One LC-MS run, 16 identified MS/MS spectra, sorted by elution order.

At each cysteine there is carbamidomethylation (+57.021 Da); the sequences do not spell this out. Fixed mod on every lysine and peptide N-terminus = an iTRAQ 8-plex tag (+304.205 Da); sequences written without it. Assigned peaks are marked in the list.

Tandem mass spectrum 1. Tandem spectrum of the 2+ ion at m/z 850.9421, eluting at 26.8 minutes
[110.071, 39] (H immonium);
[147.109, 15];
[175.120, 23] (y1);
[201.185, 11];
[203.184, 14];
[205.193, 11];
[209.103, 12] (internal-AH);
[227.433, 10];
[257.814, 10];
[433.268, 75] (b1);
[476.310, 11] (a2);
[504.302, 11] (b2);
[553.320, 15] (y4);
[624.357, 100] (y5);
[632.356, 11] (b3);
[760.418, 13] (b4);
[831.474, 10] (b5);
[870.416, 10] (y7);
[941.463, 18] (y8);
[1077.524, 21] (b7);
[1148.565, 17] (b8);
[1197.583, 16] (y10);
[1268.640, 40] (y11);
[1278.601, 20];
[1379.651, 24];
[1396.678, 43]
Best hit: QAQQAMDAHLQR
Probability: 0.99
Matched intensity: 74%
Measured neutral mass: 1699.870 Da

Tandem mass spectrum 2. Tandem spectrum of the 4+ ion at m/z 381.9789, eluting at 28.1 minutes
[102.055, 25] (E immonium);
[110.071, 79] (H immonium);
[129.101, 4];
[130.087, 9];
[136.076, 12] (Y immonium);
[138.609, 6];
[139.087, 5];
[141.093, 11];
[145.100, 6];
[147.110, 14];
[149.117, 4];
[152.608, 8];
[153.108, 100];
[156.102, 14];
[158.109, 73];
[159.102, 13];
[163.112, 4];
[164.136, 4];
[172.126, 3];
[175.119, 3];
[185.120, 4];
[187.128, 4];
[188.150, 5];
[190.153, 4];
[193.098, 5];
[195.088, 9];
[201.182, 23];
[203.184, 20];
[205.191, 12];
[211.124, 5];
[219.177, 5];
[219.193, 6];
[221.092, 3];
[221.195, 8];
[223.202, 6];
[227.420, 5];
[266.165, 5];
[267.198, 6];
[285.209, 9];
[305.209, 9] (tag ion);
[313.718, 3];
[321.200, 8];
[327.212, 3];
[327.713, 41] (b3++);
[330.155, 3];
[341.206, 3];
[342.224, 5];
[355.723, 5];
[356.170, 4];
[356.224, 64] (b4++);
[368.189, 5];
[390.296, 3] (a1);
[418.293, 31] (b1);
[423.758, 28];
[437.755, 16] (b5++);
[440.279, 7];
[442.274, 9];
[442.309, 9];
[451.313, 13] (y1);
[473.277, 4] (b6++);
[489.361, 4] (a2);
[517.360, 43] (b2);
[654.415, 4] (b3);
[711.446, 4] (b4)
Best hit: IVHGYAEK
Probability: 0.99
Matched intensity: 40%
Measured neutral mass: 1523.886 Da

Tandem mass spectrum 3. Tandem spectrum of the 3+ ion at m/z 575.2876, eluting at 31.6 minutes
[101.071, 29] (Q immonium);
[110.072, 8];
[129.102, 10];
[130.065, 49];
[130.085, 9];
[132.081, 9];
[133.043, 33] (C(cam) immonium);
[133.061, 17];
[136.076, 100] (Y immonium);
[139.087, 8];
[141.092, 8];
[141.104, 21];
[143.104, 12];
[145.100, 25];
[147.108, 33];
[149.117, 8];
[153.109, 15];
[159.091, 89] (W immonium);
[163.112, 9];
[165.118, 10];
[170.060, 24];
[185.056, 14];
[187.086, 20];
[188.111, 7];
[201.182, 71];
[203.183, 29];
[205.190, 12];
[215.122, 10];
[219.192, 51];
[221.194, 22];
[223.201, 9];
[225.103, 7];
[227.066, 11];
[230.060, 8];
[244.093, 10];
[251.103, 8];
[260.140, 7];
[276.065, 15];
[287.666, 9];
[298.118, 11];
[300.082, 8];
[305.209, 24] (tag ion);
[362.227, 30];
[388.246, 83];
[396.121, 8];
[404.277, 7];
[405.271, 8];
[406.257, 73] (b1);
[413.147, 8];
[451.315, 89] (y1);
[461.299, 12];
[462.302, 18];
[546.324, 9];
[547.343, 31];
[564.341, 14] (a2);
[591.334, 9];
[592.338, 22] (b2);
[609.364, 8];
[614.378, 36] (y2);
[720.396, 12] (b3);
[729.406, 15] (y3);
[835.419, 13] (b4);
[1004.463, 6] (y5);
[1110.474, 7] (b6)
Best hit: TWQDCDYK
Probability: 0.99
Matched intensity: 40%
Measured neutral mass: 1722.841 Da

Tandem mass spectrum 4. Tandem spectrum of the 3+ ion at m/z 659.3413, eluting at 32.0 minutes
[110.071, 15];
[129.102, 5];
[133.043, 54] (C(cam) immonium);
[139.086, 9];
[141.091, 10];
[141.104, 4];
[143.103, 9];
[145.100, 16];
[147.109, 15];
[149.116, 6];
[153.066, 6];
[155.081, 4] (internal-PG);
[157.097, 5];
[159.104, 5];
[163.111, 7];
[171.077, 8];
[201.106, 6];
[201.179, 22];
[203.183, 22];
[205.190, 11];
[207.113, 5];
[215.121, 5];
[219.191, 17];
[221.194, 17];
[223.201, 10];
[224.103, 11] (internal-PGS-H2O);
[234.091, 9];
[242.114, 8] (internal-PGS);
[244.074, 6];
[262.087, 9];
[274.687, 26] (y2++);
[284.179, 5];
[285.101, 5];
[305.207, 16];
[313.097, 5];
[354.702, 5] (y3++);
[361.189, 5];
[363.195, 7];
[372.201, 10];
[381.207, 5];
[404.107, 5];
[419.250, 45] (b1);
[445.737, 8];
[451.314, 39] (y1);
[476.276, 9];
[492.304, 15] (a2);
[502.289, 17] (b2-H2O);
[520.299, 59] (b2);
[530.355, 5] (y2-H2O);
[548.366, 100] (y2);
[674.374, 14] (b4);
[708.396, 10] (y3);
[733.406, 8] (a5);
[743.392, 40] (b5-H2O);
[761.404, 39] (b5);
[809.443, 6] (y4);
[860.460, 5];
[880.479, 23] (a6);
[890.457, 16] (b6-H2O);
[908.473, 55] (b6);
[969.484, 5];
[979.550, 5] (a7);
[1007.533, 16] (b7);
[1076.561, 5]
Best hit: NTPGSFVCTCPK
Probability: 0.99
Matched intensity: 64%
Measured neutral mass: 1975.002 Da

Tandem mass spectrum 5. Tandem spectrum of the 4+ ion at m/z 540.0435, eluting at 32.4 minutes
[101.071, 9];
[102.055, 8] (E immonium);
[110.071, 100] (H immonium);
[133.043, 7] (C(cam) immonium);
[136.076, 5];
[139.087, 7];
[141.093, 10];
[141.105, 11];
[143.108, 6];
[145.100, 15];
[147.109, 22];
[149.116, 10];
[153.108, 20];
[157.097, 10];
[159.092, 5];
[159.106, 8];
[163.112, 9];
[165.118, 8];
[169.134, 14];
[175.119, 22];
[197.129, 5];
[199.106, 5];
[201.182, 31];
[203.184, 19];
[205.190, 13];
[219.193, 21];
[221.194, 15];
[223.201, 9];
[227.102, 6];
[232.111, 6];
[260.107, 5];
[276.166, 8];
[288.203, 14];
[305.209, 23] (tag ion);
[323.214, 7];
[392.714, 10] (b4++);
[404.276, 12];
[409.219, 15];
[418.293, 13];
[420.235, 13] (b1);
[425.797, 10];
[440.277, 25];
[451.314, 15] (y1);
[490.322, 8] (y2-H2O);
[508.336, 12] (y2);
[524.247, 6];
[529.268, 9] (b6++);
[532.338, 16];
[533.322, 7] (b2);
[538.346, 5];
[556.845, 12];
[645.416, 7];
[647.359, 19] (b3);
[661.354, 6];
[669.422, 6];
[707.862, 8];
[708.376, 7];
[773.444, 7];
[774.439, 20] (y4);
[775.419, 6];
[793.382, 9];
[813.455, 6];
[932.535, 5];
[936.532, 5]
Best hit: DLNHICVINEHGK
Probability: 0.99
Matched intensity: 32%
Measured neutral mass: 2156.145 Da

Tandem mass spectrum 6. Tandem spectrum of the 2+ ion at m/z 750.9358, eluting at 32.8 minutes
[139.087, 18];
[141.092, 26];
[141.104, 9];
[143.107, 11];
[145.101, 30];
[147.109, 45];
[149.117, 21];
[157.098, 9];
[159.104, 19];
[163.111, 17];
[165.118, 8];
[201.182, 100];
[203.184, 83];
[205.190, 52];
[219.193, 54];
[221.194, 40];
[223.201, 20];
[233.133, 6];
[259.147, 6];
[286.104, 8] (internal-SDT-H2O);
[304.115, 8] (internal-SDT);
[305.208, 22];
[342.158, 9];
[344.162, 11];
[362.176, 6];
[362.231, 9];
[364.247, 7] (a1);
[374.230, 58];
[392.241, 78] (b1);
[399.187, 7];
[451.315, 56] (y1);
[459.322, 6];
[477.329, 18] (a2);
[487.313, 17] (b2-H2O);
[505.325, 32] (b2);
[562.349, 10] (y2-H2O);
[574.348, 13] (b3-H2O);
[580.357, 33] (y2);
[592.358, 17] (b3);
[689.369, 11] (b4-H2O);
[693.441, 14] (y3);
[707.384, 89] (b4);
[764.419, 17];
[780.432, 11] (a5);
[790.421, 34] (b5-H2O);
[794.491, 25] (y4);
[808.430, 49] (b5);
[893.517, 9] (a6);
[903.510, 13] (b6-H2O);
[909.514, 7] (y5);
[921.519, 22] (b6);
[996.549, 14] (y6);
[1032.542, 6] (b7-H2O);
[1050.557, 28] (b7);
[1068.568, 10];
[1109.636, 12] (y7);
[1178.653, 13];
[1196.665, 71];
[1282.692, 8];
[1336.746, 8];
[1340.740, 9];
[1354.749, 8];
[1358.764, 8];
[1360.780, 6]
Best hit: SLSDTIEK
Probability: 0.99
Matched intensity: 43%
Measured neutral mass: 1499.857 Da

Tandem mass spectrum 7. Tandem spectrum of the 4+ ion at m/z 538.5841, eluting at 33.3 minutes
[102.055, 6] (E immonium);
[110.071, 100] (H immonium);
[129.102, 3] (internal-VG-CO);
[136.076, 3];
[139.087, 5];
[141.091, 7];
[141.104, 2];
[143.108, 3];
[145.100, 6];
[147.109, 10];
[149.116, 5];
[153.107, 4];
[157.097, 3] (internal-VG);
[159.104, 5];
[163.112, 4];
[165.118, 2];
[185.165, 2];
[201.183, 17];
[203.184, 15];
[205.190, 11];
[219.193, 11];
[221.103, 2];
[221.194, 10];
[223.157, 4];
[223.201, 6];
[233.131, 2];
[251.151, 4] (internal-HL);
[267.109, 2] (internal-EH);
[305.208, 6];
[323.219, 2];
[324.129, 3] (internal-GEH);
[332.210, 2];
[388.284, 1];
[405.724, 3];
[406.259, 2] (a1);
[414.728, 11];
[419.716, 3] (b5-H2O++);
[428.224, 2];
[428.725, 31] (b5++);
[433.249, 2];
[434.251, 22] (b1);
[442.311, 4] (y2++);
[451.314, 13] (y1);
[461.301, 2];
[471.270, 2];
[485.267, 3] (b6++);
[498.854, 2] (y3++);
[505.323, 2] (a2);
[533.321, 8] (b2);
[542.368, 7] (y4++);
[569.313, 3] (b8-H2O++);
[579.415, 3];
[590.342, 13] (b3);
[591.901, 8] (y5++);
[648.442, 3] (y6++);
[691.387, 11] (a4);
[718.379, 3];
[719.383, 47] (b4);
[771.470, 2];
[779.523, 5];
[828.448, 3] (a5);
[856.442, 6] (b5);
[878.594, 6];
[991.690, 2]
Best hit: EVGEHLVSIKK
Probability: 0.99
Matched intensity: 62%
Measured neutral mass: 2150.307 Da

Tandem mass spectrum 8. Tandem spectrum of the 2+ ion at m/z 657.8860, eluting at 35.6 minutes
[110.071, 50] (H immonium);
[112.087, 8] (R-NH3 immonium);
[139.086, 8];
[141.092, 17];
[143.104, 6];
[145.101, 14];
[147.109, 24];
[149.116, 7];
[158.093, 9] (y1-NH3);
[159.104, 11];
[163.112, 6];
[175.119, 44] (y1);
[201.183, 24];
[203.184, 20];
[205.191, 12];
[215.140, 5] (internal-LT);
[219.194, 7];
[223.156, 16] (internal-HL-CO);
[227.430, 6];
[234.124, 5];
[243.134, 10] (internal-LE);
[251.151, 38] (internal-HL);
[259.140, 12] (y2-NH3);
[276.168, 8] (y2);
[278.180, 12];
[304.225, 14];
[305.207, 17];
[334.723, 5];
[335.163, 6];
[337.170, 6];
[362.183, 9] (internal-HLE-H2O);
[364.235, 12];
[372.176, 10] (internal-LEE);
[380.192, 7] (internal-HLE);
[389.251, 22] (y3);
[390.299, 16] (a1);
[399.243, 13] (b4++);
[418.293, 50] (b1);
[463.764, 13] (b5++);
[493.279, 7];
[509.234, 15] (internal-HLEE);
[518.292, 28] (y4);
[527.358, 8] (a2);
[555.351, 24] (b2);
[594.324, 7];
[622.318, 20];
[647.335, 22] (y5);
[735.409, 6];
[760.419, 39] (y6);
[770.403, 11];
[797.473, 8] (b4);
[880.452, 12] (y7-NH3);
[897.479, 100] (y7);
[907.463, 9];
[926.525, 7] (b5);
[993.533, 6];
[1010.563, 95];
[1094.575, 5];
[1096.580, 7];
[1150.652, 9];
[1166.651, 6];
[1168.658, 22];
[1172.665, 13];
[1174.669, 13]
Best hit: IHLEELTR
Probability: 0.99
Matched intensity: 56%
Measured neutral mass: 1313.757 Da

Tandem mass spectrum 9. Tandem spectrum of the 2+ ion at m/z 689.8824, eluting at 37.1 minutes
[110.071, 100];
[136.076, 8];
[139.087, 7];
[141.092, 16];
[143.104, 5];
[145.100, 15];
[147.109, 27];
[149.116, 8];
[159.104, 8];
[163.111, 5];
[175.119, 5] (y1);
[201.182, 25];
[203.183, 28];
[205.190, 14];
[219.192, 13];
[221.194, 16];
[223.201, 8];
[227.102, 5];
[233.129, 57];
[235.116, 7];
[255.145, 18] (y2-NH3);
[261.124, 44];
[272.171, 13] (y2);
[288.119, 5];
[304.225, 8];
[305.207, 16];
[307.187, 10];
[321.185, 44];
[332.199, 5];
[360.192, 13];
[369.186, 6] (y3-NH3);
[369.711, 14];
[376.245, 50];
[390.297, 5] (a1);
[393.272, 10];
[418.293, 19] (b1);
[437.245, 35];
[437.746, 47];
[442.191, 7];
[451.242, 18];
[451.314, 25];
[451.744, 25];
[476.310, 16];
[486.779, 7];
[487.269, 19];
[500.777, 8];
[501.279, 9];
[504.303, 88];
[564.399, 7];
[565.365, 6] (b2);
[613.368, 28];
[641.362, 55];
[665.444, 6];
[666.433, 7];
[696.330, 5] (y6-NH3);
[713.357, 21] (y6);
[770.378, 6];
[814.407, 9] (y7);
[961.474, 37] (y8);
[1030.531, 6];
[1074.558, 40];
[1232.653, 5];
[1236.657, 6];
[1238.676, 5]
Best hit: IFTPETNPR
Probability: 0.90
Matched intensity: 12%
Measured neutral mass: 1377.750 Da

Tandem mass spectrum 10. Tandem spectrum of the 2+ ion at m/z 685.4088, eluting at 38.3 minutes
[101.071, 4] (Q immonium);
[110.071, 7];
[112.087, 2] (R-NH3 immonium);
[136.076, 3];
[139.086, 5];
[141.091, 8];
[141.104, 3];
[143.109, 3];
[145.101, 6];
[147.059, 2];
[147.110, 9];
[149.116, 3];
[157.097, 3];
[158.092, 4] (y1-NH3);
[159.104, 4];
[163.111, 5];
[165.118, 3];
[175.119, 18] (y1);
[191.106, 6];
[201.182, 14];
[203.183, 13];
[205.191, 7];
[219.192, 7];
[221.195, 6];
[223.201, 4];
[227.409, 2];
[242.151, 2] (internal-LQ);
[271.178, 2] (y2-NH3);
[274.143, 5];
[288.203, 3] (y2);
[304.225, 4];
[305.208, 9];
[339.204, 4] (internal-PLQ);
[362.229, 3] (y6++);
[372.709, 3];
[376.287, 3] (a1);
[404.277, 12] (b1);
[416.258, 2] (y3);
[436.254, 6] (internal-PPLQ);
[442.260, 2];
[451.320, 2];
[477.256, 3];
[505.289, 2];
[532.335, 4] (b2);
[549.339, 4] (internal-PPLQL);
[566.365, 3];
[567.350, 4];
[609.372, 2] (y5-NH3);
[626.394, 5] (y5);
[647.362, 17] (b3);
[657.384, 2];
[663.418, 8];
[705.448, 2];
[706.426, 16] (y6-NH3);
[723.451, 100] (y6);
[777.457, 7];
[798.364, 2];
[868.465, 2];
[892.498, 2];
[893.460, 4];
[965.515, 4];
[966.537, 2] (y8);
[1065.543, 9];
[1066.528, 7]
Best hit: VQDPPLQLR
Probability: 0.99
Matched intensity: 50%
Measured neutral mass: 1368.803 Da

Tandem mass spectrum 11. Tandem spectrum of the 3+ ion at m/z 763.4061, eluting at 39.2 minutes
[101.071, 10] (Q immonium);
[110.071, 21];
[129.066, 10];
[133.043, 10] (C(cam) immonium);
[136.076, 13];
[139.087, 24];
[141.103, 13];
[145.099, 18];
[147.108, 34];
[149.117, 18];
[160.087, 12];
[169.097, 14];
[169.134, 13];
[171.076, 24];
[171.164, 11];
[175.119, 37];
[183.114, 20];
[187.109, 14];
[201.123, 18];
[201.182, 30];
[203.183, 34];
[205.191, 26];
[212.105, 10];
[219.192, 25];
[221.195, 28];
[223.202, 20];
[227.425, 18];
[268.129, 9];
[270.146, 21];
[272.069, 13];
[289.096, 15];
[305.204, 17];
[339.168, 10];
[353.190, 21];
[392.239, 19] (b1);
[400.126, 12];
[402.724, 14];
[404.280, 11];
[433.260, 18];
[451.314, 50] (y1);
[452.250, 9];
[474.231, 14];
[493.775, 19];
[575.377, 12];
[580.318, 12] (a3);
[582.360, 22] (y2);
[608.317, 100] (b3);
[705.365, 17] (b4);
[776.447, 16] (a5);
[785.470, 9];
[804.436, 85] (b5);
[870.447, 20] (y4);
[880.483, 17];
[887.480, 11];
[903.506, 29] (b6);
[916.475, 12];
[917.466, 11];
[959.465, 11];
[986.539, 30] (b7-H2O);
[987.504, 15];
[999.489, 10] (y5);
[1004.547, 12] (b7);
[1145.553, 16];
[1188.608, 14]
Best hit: SSEPVVTVSVECQMK
Probability: 0.99
Matched intensity: 35%
Measured neutral mass: 2287.196 Da

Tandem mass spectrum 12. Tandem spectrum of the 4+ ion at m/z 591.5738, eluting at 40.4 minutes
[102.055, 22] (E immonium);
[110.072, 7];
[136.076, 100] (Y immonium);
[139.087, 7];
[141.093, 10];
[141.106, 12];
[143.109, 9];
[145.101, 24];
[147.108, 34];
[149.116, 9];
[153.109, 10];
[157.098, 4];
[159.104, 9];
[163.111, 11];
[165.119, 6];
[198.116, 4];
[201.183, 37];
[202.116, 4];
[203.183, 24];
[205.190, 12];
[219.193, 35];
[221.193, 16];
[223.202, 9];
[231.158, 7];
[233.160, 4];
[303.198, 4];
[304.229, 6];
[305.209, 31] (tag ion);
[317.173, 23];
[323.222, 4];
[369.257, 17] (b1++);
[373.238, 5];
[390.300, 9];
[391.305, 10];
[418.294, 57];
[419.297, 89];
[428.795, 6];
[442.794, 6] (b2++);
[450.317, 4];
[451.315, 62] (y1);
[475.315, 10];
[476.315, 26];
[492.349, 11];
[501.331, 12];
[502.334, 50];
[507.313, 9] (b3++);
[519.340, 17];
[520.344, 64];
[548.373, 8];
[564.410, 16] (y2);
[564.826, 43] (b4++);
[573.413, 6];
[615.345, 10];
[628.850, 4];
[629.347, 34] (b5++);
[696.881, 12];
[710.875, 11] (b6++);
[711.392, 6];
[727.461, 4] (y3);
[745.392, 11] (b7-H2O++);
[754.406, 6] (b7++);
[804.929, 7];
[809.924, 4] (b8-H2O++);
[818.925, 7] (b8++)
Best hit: KFEDEYSEYLK
Probability: 0.99
Matched intensity: 33%
Measured neutral mass: 2362.266 Da

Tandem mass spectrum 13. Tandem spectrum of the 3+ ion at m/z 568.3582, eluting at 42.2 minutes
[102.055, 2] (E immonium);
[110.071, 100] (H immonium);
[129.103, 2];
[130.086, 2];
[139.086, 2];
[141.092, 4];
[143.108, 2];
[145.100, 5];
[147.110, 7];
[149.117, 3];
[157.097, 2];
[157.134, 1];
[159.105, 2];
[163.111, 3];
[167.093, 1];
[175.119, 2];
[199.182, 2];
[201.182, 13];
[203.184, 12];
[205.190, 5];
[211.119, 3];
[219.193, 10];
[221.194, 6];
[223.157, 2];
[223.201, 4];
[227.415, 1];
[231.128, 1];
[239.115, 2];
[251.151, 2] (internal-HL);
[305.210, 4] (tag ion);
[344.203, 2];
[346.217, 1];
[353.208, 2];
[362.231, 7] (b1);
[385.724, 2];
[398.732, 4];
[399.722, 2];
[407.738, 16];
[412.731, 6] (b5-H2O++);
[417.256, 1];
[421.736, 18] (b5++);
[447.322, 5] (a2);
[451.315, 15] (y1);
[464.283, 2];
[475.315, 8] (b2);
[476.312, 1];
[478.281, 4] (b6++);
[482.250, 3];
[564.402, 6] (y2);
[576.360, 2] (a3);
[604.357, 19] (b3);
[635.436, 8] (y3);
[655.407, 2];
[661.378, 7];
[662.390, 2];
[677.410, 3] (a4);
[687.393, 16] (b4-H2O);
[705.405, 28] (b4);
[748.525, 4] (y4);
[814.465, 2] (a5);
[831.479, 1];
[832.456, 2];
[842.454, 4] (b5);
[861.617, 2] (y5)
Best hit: GLETHLIALK
Probability: 0.99
Matched intensity: 63%
Measured neutral mass: 1702.053 Da

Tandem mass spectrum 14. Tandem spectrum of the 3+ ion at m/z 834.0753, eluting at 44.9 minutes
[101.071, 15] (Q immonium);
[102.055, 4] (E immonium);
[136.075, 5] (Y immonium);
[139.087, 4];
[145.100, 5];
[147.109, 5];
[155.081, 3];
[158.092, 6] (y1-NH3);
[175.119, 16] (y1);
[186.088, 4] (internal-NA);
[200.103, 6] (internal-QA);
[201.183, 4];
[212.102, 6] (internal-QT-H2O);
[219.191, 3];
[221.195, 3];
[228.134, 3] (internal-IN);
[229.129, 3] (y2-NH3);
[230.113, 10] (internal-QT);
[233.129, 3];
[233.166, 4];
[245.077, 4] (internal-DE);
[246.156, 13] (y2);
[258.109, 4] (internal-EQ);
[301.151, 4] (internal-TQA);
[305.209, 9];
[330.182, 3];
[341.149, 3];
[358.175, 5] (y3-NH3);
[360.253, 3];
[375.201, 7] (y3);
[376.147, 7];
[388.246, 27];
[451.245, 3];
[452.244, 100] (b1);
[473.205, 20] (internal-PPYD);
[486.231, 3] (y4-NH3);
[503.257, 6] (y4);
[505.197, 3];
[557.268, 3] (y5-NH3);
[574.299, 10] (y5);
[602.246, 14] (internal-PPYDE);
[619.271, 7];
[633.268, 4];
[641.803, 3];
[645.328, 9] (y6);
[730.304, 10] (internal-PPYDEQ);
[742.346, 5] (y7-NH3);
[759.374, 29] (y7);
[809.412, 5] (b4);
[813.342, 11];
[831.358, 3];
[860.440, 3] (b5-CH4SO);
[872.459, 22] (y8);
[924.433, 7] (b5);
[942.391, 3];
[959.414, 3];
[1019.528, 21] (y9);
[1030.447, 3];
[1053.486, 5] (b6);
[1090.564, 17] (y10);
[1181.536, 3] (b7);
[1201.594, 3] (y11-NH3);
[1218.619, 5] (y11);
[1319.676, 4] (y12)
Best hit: M[+15.9949]PPYDEQTQAFINAAQEAR
Probability: 0.99
Matched intensity: 76%
Measured neutral mass: 2499.204 Da

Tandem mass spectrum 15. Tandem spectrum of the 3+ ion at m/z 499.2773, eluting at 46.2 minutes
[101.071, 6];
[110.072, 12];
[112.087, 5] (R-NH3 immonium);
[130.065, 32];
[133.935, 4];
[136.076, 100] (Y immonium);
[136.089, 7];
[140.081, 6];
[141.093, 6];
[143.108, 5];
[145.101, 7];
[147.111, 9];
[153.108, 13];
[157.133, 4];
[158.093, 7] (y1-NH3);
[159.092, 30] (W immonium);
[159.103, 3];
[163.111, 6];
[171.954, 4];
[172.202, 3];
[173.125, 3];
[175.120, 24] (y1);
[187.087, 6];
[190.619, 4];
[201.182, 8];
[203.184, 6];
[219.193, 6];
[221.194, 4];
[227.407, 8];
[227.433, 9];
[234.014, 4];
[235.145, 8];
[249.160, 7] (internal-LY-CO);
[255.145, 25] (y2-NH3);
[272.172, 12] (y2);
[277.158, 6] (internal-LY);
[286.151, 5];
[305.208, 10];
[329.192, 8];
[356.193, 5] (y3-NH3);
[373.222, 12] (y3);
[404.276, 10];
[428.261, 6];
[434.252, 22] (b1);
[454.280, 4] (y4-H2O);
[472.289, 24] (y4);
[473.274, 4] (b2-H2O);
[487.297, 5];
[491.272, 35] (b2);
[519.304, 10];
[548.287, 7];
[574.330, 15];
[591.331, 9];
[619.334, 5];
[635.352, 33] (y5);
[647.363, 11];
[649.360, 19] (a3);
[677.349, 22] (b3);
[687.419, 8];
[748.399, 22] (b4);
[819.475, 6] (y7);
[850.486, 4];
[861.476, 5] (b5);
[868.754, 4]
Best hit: EGWALYVTPR
Probability: 0.99
Matched intensity: 58%
Measured neutral mass: 1494.810 Da

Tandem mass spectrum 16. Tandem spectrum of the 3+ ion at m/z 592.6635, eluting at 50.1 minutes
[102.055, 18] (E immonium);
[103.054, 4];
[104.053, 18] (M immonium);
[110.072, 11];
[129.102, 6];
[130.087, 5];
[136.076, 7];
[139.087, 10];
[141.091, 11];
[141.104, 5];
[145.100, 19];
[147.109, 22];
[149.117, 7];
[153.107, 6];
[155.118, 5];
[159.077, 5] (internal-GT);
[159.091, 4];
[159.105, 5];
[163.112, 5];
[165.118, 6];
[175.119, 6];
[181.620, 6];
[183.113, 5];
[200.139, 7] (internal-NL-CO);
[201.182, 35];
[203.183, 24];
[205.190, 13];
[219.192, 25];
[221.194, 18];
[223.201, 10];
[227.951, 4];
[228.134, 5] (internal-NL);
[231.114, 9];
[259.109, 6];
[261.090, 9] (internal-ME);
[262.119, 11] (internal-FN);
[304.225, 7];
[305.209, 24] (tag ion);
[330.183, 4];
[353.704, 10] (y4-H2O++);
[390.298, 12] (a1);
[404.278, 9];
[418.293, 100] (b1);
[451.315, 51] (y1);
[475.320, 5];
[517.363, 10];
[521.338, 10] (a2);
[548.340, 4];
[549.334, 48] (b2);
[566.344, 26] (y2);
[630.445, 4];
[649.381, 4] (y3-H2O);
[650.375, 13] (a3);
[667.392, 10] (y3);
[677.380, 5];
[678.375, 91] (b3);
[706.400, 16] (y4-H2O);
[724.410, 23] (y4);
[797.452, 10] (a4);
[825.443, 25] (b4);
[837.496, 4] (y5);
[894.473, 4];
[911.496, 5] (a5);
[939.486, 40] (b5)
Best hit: LMEFNLGTDK
Probability: 0.99
Matched intensity: 63%
Measured neutral mass: 1774.969 Da

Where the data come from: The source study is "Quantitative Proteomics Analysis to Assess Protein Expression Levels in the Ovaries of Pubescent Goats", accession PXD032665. Species of origin: Capra hircus. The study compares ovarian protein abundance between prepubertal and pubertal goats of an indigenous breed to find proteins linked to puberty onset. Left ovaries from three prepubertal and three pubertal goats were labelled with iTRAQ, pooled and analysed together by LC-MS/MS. Sample details: strain: Anhui white goat; material: ovary; itraq mix: prepubertal and pubertal ovaries. Proteins were digested with trypsin. Note that the instrument was Q Exactive HF.